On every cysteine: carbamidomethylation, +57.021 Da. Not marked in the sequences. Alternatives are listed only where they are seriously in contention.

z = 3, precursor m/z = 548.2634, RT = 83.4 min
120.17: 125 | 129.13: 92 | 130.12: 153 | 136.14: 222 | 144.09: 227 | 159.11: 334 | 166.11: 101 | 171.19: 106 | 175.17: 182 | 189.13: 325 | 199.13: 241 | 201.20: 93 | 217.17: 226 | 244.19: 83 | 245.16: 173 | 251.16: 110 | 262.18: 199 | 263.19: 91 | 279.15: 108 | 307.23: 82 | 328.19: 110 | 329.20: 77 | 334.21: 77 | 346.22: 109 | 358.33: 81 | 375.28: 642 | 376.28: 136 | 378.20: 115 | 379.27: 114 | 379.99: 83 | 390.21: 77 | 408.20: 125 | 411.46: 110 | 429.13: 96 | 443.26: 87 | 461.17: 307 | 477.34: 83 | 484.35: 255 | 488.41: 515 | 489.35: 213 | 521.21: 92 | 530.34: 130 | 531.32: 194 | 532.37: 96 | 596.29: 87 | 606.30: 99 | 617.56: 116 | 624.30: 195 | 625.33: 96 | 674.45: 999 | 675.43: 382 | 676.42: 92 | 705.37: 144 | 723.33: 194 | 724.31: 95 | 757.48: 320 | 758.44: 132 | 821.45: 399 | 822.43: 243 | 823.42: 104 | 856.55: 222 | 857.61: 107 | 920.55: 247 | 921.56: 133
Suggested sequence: DTEDYVVM[Oxidation]WLLSR (0.99)
Theoretical neutral mass: 1641.7709 Da
Mass error: -1.5 ppm
Backbone bonds with an ion: 11 of 12
From protein: Anoctamin (A0A913Y8U2)
Residues: 62-74
Taxon: Exaiptasia diaphana
Order taken from the database: D1-T2
Peak labels:
136.14 imm Y
159.11 imm W
175.17 y1+
189.13 a2+
199.13 b2-H2O+
217.17 b2+
244.19 y2-H2O+
262.18 y2+
328.19 b3-H2O+
346.22 b3+
375.28 y3+
376.28 y3+ isotope
411.46 y6++
461.17 b4+
488.41 y4+
489.35 y4+ isotope
596.29 a5+
606.30 b5-H2O+
624.30 b5+
625.33 b5+ isotope
674.45 y5+
675.43 y5+ isotope
723.33 b6+
724.31 b6+ isotope
821.45 y6+
920.55 y7+
921.56 y7+ isotope

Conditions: The sample was obtained from Exaiptasia diaphana. Conditions of this sample: material: host tissue fraction (symbionts removed). Protein digestion was performed with trypsin. MS2 spectra: HCD, acquired on Orbitrap Fusion Lumos. Expect fragment mass errors of up to 0.5 m/z.